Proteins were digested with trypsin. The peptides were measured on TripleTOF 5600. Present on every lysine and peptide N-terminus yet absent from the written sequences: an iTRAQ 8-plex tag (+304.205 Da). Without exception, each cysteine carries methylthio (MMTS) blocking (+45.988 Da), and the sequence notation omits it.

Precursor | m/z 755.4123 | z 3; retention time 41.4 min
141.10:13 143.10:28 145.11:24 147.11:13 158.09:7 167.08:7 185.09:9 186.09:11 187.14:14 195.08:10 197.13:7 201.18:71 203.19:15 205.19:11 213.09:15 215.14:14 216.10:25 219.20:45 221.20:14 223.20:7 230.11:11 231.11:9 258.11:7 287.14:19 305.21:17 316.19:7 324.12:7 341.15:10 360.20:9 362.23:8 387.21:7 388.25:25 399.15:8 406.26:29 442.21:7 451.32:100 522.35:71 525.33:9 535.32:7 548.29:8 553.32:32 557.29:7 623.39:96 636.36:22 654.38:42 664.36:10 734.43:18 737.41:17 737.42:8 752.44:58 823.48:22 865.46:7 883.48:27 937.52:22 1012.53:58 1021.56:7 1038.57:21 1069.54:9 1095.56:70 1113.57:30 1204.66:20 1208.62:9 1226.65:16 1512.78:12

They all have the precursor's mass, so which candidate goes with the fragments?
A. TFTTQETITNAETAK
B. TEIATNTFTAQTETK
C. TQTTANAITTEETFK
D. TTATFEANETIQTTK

The answer is TFTTQETITNAETAK, option A.

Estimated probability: 99%
Peak labels:
mz,ion
451.32,y1
522.35,y2
623.39,y3
752.44,y4
823.48,y5
937.52,y6
1038.57,y7
406.26,b1
553.32,b2
654.38,b3
883.48,b5
1012.53,b6
1113.57,b7
1226.65,b8
1512.78,b11
734.43,y4-H2O
535.32,b2-H2O
636.36,b3-H2O
737.41,b4-H2O
865.46,b5-H2O
1095.56,b7-H2O
1208.62,b8-H2O
525.33,a2
186.09,int NA
187.14,int TI-CO
197.13,int TI-H2O
215.14,int TI
316.19,int TIT
305.21,cleaved tag